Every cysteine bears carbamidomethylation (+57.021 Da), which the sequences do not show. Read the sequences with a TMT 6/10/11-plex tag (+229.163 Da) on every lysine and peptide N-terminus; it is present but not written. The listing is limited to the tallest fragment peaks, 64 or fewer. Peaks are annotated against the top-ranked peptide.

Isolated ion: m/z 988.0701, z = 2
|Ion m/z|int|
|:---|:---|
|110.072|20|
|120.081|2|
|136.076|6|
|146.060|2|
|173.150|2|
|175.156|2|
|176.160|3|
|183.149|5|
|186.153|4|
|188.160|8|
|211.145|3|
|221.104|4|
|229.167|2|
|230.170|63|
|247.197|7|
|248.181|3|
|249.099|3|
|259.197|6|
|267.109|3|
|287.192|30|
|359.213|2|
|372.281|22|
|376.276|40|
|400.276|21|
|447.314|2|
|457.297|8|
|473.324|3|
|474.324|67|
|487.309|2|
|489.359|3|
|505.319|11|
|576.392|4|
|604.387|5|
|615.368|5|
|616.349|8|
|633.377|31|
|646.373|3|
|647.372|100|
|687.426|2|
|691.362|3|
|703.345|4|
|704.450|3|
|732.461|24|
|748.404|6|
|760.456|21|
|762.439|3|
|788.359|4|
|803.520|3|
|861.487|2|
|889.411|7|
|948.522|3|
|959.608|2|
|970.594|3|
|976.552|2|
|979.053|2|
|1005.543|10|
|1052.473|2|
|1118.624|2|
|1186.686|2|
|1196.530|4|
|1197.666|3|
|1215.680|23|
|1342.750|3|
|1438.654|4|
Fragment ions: internal IP-CO 183.15 | internal IP 211.15 | cleaved tag 230.17 | a1+ 259.20 | b1+ 287.19 | a2+ 372.28 | y1+ 376.28 | b2+ 400.28 | b3+ 457.30 | y2-H2O+ 487.31 | y2+ 505.32 | y3-H2O+ 615.37 | y3-NH3+ 616.35 | y3+ 633.38 | b4+ 647.37 | a5+ 732.46 | y4+ 748.40 | b5+ 760.46 | y5+ 861.49 | y6+ 948.52 | b7+ 970.59 | precursor-H2O++ 979.05 | y7+ 1005.54 | y8+ 1118.62 | y9-H2O+ 1197.67 | y9+ 1215.68 | b11+ 1342.75
Shortlist:
1. GIGW[Trp->Kynurenin]IPIGSLDQEK | probable
Chemical formula: C84[13C]8H149N19[15N]2O26
Precursor mass error: +3.3 ppm
Bond coverage: 13 of 13
Protein: Nebulin (Neb, A0A571BF58)
Position in protein: 1197-1210
Species: Mus musculus
Order not fixed by the main ion series: none

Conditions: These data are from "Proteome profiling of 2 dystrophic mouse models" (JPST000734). The sample was sourced from Mus musculus. Conditions of this sample: strain: C57BL/6 background; material: tibialis anterior muscle; health: mixed: healthy and Duchenne muscular dystrophy models; time: 80 weeks of age; multiplexed genotypes: wild type, mdx, mdx52 (3 mice each); fraction: IEF fraction 49. Digestion was done with trypsin. The instrument was Q Exactive, and the fragmentation method was HCD.